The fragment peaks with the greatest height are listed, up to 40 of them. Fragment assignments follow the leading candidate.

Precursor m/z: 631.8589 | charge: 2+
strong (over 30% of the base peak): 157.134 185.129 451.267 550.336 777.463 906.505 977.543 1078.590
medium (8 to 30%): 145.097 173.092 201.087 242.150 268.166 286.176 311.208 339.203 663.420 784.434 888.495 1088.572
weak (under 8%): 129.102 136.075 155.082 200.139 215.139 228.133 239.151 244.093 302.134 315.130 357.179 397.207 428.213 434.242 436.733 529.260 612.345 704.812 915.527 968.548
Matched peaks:
451.267	y3 +RLY
550.336	y4 +V
663.420	y5 +I
777.463	y6 +N
906.505	y7 +E
977.543	y8 +A
1078.590	y9 +T
185.129	b2 +AL
286.176	b3 +T
968.548	b9
434.242	y3-NH3
888.495	y7-H2O
268.166	b3-H2O
339.203	b4-H2O
157.134	a2
145.097	int TA-CO
155.082	int TA-H2O
173.092	int TA
200.139	int NI-CO
201.087	int AE
215.139	int LT
228.133	int NI
244.093	int EN
302.134	int TAE
315.130	int AEN
357.179	int ENI
428.213	int AENI
136.075	Y immonium
Suggested sequence: ALTAENIVRLY
Assignment confidence: 99%
Next best: nothing close
Monoisotopic mass: 1261.7030 Da
Mass error: +0.2 ppm
Backbone bonds with an ion: 8 of 10
Protein's organism: Caenorhabditis elegans
Neutral mass: 1261.703 Da

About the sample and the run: The analysed material came from Caenorhabditis elegans. Recorded for this sample: strain: syp-4::ha(ie29); gfp::cosa-1(meIs8); genotype: HA-tagged SYP-4, GFP-tagged COSA-1; material: meiotic nuclei from germline; time: young adult (48 hours after L1); medium: peptone-enriched nematode growth medium with E. coli OP50; treatment: bait: anti-HA antibody (SYP-4::HA); extract: anti-HA immunoprecipitation, in-gel digestion. Digestion of the proteins employed chymotrypsin.